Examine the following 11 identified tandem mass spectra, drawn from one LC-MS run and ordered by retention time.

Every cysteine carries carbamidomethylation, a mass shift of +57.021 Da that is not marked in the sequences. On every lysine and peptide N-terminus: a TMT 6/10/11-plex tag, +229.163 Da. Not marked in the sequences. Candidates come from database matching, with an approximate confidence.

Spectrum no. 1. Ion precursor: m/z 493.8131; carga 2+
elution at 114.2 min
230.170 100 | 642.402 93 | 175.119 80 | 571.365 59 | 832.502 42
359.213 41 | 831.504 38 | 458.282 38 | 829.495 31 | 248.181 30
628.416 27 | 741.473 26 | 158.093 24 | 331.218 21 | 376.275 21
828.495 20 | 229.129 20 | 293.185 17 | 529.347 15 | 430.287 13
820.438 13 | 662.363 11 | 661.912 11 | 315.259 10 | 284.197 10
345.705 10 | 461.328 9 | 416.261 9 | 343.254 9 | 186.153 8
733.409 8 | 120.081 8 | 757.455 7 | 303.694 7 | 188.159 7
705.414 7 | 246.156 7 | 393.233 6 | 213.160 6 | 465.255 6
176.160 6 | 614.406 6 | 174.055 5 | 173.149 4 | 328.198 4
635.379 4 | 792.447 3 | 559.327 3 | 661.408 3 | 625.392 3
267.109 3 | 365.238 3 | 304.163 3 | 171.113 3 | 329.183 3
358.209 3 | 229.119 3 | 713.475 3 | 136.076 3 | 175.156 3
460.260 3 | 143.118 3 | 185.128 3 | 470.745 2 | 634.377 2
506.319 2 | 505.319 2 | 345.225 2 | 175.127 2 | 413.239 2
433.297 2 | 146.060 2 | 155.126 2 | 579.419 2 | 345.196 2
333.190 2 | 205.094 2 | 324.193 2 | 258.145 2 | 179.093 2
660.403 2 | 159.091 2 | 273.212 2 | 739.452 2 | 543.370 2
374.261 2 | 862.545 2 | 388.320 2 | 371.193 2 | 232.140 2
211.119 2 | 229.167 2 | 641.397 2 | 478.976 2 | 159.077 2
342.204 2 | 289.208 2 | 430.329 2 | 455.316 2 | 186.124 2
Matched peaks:
230.170  whole tag
642.402  b4+
175.119  y1+
571.365  b3+
359.213  b1+
458.282  b2+
628.416  y6+
741.473  b5+
158.093  y1-NH3+
331.218  a1+
229.129  y2-NH3+
529.347  y5+
430.287  a2+
284.197  int VLA
416.261  y4+
246.156  y2+
213.160  int VL
614.406  a4+
328.198  y3-NH3+
171.113  int AV
713.475  a5+
143.118  int AV-CO
185.128  int LA
345.225  y3+
543.370  a3+
Sequence: EVLAVAR (prob. 0.99)

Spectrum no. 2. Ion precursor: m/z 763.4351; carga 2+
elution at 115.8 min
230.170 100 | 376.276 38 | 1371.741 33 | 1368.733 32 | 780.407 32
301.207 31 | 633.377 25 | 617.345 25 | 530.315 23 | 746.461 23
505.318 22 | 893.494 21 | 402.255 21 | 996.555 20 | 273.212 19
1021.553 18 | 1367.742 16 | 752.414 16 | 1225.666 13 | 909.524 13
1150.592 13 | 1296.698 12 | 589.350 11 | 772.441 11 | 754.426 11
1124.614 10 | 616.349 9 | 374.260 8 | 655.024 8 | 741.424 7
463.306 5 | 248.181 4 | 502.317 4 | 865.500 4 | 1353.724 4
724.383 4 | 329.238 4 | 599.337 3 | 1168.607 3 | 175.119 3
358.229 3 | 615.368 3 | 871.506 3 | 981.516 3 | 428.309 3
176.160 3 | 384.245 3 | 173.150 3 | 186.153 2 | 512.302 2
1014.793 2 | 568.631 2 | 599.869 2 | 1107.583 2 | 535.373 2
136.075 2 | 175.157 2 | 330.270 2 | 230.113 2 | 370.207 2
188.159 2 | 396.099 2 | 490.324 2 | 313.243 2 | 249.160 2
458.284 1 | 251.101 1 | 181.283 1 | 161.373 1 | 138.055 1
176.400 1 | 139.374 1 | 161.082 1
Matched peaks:
230.170  whole tag
376.276  y1+
780.407  b5+
301.207  b1+
633.377  y3+
617.345  b4+
530.315  b3+
746.461  y4+
505.318  y2+
893.494  b6+
402.255  b2+
996.555  y6+
273.212  a1+
1021.553  b7+
752.414  a5+
1225.666  y8+
909.524  y5+
1150.592  b8+
589.350  a4+
754.426  precursor-H2O++
1124.614  y7+
616.349  y3-NH3+
374.260  a2+
502.317  a3+
865.500  a6+
599.337  b4-H2O+
615.368  y3-H2O+
384.245  b2-H2O+
512.302  b3-H2O+
1107.583  y7-NH3+
136.075  Y immonium
230.113  int TQ
251.101  int SY
Sequence: ATQSYLQEK (prob. 0.99)

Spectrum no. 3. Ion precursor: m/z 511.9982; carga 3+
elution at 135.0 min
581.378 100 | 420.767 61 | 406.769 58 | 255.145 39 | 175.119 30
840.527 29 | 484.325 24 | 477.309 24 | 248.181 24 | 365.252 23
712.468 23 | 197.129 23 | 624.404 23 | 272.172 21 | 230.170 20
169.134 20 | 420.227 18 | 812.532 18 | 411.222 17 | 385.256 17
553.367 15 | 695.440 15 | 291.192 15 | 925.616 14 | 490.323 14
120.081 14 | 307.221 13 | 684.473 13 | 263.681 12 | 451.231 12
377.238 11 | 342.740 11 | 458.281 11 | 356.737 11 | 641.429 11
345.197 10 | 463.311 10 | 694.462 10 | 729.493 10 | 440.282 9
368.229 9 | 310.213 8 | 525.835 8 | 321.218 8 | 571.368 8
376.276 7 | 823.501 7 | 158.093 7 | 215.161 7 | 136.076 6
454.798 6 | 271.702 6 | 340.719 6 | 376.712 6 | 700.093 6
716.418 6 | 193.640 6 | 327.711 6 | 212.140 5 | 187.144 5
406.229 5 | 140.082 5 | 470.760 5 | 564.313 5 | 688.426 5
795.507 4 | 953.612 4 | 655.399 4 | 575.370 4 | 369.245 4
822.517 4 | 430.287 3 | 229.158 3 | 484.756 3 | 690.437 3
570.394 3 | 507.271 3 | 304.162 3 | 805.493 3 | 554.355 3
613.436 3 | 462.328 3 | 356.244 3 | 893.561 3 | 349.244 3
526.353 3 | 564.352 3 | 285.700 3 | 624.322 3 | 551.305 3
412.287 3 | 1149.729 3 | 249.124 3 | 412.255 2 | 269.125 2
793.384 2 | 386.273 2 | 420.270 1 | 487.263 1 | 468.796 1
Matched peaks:
581.378  y5+
420.767  b6++
255.145  y2-NH3+
175.119  y1+
840.527  b6+
484.325  y4+
477.309  b7++
712.468  b5+
197.129  int PV
624.404  b4-NH3+
272.172  y2+
230.170  whole tag
169.134  int PV-CO
812.532  a6+
385.256  y3+
553.367  b3-NH3+
695.440  b5-NH3+
291.192  y5++
925.616  a7+
684.473  a5+
356.737  b5++
641.429  b4+
694.462  y6+
440.282  b2-NH3+
368.229  y3-NH3+
310.213  int LPV
525.835  b8++
321.218  b4++
823.501  b6-NH3+
158.093  y1-NH3+
193.640  b1++
953.612  b7+
575.370  b9++
822.517  y7+
229.158  b2++
570.394  b3+
805.493  y7-NH3+
613.436  a4+
893.561  y8+
564.352  y5-NH3+
285.700  b3++
1149.729  b9+
412.255  b6-NH3++
386.273  b1+
468.796  b7-NH3++
Sequence: RALAAQLPVLPR (prob. 0.99)

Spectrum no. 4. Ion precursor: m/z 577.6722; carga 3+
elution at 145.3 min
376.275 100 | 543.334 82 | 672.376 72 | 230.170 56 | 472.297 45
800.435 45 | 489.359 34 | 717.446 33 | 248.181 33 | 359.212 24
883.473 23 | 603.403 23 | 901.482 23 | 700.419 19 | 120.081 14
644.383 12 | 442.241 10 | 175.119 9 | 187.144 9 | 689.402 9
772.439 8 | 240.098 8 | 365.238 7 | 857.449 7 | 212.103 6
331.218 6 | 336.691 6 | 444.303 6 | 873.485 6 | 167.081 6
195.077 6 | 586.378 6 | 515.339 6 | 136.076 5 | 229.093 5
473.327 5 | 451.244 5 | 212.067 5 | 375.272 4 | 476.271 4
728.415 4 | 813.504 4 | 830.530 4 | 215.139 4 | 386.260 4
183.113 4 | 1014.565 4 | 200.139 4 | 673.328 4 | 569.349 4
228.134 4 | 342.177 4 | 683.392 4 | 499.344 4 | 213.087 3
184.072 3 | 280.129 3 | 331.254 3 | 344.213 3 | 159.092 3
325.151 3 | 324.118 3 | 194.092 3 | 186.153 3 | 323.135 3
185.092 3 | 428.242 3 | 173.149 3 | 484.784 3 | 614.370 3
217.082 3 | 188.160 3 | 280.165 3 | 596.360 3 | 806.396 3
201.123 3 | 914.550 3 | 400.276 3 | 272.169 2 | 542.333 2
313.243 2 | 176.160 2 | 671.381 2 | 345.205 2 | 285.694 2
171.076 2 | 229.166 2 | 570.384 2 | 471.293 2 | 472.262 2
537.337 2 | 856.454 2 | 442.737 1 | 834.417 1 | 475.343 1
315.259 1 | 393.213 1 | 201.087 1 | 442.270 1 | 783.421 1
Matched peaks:
376.275  y1+
543.334  b3+
672.376  b4+
230.170  whole tag
472.297  b2+
800.435  b5+
489.359  y2+
717.446  y4+
359.212  b1+
883.473  b6-H2O+
603.403  y3+
901.482  b6+
700.419  y4-NH3+
644.383  a4+
187.144  int TL-CO
772.439  a5+
331.218  a1+
444.303  a2+
873.485  a6+
586.378  y3-NH3+
515.339  a3+
229.093  int NN
813.504  y5-NH3+
830.530  y5+
215.139  int TL
1014.565  b7+
200.139  int LN-CO
228.134  int LN
342.177  int LNN
914.550  y6-NH3+
201.087  int AE
Sequence: ELAEQTLNNIK (prob. 0.99)

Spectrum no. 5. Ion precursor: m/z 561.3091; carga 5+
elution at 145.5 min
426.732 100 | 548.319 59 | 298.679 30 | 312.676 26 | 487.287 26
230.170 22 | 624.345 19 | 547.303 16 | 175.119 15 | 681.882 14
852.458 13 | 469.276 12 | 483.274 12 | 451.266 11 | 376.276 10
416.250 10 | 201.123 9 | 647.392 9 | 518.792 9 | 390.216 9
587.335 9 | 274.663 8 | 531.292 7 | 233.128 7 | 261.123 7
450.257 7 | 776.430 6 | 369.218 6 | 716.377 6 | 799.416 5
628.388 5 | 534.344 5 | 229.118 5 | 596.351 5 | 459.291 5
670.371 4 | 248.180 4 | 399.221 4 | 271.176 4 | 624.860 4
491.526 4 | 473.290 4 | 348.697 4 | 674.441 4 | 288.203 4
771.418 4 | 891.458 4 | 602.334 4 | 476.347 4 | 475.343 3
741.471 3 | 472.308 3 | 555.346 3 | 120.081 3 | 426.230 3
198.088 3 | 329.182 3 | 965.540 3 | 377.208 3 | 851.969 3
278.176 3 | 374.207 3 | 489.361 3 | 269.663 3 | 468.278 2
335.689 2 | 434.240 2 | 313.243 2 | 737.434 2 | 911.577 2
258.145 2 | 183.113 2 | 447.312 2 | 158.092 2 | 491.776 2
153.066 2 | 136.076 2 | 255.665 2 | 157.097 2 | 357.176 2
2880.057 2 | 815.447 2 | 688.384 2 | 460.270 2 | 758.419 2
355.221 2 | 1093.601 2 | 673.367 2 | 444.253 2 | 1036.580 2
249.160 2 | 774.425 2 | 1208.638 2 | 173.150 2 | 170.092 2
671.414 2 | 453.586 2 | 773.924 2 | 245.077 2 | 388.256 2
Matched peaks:
426.732  b5++
548.319  y4+
312.676  b3++
487.287  b2+
230.170  whole tag
624.345  b3+
547.303  b8++
175.119  y1+
681.882  y9++
852.458  b5+
469.276  b2-H2O+
483.274  b6++
451.266  y3+
416.250  b1+
201.123  int LD-CO
647.392  y5+
518.792  b7++
587.335  int NKD
274.663  y4++
531.292  y4-NH3+
233.128  int PY-CO
261.123  int PY
776.430  y6+
369.218  b4++
716.377  int NKDE
229.118  int LD
596.351  a3+
459.291  a2+
271.176  y2-NH3+
624.860  y8++
473.290  int KD
288.203  y2+
891.458  y7+
602.334  int KDE
472.308  int NK
965.540  b6+
374.207  int PYL
434.240  y3-NH3+
737.434  b4+
158.092  y1-NH3+
136.076  Y immonium
157.097  int GV
357.176  int DIAG
688.384  int TNKD
758.419  y6-H2O+
1093.601  b8+
673.367  y9-NH3++
1036.580  b7+
245.077  int DE
388.256  a1+
Sequence: WAHLDIAGVM(+15.99)TNKDEVPYLR (prob. 0.90)
Apparently also in the isolation window: DGLLIIGVHSAK (3+, m/z 561.02): y1+ 376.276, y2+ 447.312, y3+ 534.344, b4+ 628.388, b5+ 741.471, b7+ 911.577

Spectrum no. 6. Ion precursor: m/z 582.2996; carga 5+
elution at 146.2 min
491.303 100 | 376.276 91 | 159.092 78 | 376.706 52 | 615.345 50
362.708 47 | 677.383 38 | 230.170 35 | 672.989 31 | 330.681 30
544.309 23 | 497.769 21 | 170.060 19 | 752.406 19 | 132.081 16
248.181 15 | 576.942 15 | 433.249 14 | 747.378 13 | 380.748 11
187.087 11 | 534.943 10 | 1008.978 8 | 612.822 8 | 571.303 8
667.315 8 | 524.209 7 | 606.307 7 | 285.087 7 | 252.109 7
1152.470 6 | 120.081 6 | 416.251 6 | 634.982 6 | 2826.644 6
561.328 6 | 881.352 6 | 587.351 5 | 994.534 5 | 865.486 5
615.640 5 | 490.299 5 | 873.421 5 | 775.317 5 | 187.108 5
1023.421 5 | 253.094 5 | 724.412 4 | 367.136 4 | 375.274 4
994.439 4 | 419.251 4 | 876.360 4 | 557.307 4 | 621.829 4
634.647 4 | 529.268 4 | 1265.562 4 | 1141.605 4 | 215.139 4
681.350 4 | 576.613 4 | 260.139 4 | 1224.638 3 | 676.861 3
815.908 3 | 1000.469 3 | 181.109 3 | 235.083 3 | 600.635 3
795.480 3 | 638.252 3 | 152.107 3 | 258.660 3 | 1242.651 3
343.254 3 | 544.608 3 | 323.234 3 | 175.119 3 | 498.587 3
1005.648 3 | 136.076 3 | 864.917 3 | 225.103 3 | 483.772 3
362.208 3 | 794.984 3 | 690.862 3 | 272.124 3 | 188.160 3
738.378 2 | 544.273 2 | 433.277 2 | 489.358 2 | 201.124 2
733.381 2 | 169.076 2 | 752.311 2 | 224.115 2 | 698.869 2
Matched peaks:
491.303  y2+
376.276  y1+
159.092  W immonium
376.706  b4++
615.345  b3+
677.383  y3+
230.170  whole tag
672.989  b15+++
330.681  y3-NH3++
544.309  b2+
497.769  b6++
752.406  b4+
433.249  b5++
747.378  b10++
1008.978  b15++
612.822  b8-H2O++
571.303  b7++
252.109  int HN
120.081  F immonium
416.251  b1+
634.982  b14+++ isotope
587.351  a3+
994.534  b6+
865.486  b5+
615.640  b13+++
873.421  b12++
253.094  int HD
724.412  a4+
367.136  int NHD
621.829  b8++
634.647  b14+++
1141.605  b7+
215.139  int LT
681.350  b9-H2O++
1224.638  b8-H2O+
815.908  b11++
1000.469  b15-NH3++
1242.651  b8+
544.608  b11+++ isotope
498.587  b10+++
272.124  int DVG
738.378  b10-H2O++
544.273  b11+++
224.115  int HN-CO
Sequence: WQAHLEFTHNHDVGDLTWDK (prob. 0.99)

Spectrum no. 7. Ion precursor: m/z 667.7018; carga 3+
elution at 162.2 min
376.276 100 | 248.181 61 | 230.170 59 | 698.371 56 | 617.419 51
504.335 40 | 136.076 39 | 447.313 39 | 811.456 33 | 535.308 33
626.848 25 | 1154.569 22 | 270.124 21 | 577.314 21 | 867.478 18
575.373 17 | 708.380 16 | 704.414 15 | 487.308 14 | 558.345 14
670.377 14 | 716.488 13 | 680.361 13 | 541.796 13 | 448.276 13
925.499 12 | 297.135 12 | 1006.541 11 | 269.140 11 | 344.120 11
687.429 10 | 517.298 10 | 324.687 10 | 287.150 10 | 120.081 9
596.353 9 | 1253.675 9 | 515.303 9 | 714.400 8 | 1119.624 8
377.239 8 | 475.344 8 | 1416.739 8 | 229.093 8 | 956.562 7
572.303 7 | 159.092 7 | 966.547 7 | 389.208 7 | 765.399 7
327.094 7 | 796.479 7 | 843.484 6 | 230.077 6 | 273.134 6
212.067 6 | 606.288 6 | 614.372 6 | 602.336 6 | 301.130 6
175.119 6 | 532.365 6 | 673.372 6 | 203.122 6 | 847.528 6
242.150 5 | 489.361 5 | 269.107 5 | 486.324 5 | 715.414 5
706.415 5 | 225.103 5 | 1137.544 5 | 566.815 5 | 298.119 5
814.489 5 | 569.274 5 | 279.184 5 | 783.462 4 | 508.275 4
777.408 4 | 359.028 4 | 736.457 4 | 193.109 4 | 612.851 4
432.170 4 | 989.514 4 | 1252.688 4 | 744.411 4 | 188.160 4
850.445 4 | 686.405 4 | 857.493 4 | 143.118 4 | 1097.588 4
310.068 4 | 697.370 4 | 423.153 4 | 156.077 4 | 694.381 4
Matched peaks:
376.276  y1+
230.170  whole tag
698.371  b4+
617.419  y3+
504.335  y2+
136.076  Y immonium
811.456  b5+
535.308  b3+
1154.569  b8+
487.308  y2-NH3+
670.377  a4+
716.488  y4+
680.361  b4-H2O+
448.276  b2+
925.499  b6+
344.120  int NND
517.298  b3-H2O+
120.081  F immonium
377.239  b1+
847.528  y5+
486.324  y2-H2O+
1137.544  b8-NH3+
783.462  a5+
777.408  y11++
Sequence: FASYINNDMVLQK (prob. 0.99)

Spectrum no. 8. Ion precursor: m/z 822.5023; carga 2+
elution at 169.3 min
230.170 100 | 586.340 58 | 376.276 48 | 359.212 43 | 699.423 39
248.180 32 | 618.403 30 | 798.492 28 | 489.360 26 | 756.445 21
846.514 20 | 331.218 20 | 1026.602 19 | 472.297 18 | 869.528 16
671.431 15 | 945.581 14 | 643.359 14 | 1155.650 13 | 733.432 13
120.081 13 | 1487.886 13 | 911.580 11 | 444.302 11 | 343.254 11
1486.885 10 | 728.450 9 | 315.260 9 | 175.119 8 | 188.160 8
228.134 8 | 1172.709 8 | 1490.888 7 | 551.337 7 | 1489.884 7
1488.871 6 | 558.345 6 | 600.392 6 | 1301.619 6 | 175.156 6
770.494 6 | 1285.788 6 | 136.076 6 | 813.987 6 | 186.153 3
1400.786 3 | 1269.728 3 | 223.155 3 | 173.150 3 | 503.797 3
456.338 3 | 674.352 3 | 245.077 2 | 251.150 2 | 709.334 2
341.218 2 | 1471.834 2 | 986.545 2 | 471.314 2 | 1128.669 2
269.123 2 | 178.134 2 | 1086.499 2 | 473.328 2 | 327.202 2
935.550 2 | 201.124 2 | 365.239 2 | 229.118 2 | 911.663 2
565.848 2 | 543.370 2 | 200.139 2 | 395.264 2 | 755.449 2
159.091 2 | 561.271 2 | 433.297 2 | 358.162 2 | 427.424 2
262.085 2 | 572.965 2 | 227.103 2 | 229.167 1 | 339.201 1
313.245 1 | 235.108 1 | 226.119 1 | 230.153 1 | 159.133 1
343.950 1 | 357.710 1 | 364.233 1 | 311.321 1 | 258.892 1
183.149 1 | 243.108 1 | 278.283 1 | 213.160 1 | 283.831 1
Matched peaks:
230.170  whole tag
586.340  b3+
376.276  y1+
359.212  b1+
699.423  b4+
618.403  y3+
798.492  b5+
489.360  y2+
846.514  y5+
331.218  a1+
1026.602  b7+
472.297  b2+
671.431  a4+
945.581  y6+
1155.650  b8+
733.432  y4+
911.580  b6+
444.302  a2+
228.134  int LN
1172.709  y8+
558.345  a3+
600.392  y3-H2O+
770.494  a5+
1285.788  y9+
813.987  precursor-NH3++
245.077  int DE
341.218  int LNL
327.202  int NLV
201.124  int LD-CO
229.118  int LD
200.139  int LN-CO
358.162  int LDE
213.160  int LV
Sequence: ELNLVLDEIK (prob. 0.99)

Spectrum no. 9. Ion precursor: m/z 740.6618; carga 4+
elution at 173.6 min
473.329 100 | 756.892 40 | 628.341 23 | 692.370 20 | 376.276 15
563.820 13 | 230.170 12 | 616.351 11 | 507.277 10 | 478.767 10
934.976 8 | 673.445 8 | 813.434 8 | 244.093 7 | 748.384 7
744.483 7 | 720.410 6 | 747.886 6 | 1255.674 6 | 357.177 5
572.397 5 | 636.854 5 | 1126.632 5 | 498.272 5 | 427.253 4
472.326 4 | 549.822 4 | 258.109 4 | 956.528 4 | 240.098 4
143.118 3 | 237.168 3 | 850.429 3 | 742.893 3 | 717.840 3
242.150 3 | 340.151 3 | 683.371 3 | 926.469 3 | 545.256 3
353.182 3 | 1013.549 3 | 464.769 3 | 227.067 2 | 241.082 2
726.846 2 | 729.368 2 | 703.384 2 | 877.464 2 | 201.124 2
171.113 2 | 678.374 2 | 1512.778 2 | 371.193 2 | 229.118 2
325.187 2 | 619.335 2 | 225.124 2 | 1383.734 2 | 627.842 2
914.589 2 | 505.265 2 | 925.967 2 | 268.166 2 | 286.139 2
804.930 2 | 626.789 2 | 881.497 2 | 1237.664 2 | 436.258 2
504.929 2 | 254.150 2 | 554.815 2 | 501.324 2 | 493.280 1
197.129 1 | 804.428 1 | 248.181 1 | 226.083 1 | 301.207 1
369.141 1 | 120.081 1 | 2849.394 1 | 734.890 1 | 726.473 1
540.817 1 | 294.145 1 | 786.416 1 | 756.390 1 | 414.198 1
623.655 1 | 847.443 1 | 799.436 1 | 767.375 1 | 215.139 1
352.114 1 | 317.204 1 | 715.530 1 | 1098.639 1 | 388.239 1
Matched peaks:
473.329  y2+
376.276  y1+
230.170  whole tag
616.351  b4+
673.445  y4+
744.483  y5+
1255.674  b11-CH4SO+
357.177  int LQD
572.397  y3+
1126.632  b10-CH4SO+
956.528  b8-CH4SO+
237.168  y2++
242.150  int GIA
353.182  int LEQ-H2O
1013.549  b9-CH4SO+
703.384  b5+
1512.778  b13-CH4SO+
371.193  int LEQ
1383.734  b12-CH4SO+
914.589  y7+
286.139  int DLG
501.324  b3+
301.207  b1+
726.473  y5-H2O+
786.416  b6-CH4SO+
414.198  int QDLG
388.239  b2+
Sequence: ASLDSM(+15.99)LGGLEQELQDLGIATVPK (prob. 0.90)

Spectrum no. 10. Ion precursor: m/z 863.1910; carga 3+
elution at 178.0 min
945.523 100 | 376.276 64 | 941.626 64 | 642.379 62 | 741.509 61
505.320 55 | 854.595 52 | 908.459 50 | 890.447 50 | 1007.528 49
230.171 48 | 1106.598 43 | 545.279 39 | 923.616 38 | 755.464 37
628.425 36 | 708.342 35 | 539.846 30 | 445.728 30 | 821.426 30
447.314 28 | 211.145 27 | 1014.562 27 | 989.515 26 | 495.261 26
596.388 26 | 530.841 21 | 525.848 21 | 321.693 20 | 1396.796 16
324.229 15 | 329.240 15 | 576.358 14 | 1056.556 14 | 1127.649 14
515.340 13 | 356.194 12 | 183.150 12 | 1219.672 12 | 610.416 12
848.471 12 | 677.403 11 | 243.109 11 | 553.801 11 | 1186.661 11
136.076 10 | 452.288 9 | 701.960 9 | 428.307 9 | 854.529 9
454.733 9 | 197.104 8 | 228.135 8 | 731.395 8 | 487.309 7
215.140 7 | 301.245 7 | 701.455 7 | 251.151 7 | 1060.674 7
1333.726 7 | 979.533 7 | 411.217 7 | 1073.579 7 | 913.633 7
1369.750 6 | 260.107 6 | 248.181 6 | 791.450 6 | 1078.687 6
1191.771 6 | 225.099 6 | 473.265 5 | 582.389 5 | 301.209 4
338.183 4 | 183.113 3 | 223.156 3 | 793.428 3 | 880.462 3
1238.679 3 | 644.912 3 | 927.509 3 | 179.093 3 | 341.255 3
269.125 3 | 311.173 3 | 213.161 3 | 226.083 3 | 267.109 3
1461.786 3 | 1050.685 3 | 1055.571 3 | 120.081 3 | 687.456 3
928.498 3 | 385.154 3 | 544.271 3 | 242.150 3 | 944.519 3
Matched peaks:
945.523  y7+
376.276  y1+
941.626  b7+
741.509  b5+
854.595  b6+
230.171  whole tag
923.616  b7-H2O+
628.425  b4+
539.846  b8++
447.314  y2+
211.145  int LP
596.388  b9++
530.841  b8-H2O++
1396.796  y11+
324.229  int LPL
329.240  b1+
576.358  y3+
1056.556  y8-NH3+
515.340  b3+
183.150  int LP-CO
610.416  b4-H2O+
848.471  y6+
677.403  y4+
1186.661  y9+
452.288  int PLLQ
701.960  b11++ isotope
428.307  b2+
197.104  int SH-CO
301.245  a1+
701.455  b11++
251.151  int HL
1060.674  b8-H2O+
1073.579  y8+
913.633  a7+
791.450  y5+
1078.687  b8+
1191.771  b9+
225.099  int SH
473.265  y7++
338.183  int LSH
223.156  int HL-CO
644.912  b10++
927.509  y7-H2O+
269.125  int PGN
1050.685  a8+
1055.571  y8-H2O+
928.498  y7-NH3+
242.150  int LQ
Sequence: VVSLLLSHLPLLQPGNTEAK (prob. 0.99)

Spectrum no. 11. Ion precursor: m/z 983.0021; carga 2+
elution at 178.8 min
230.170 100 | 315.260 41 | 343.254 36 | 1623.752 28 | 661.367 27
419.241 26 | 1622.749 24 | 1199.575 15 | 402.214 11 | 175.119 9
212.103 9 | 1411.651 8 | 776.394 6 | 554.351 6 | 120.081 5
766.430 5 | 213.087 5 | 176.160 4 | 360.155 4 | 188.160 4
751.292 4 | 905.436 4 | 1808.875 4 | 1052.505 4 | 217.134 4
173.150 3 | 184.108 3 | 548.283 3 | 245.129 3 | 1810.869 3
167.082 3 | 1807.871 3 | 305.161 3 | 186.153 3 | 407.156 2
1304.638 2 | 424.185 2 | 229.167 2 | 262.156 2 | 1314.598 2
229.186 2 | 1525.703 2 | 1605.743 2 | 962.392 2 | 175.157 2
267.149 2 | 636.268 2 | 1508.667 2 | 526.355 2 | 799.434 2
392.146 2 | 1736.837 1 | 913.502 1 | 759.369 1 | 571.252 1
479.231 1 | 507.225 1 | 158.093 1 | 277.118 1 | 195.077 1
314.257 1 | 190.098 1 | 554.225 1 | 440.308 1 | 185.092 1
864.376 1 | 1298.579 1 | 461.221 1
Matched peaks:
230.170  whole tag
315.260  a1+
343.254  b1+
1623.752  y13+ isotope
661.367  y5+
419.241  y3+
1622.749  y13+
1199.575  y9+
402.214  y3-NH3+
175.119  y1+
212.103  int PN
1411.651  y11+
776.394  y6+
554.351  b3+
120.081  F immonium
766.430  b5+
213.087  int PD
360.155  int PDF
751.292  int PDFFED
905.436  y7+
1052.505  y8+
217.134  int PF-CO
184.108  int PN-CO
548.283  y4+
245.129  int PF
305.161  y2-NH3+
1304.638  b9+
424.185  int FFE
1314.598  y10+
1525.703  y12+
636.268  int PDFFE
1508.667  y12-NH3+
526.355  a3+
392.146  int FED
913.502  b6+
759.369  y6-NH3+
571.252  int PNPDF
507.225  int PDFF
158.093  y1-NH3+
277.118  int FE
440.308  b2+
185.092  int PD-CO
Sequence: IPNPDFFEDLEPFR (prob. 0.99)

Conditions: The sample was obtained from Homo sapiens. Sample details: material: lung tissue; clinical group: never-smoker lung adenocarcinoma without EGFR or ALK alteration; extract: tryptic peptides, high-pH reversed-phase fraction, global proteome; fraction: 17. Digestion was done with trypsin. Note that the data were acquired on Q Exactive with HCD fragmentation.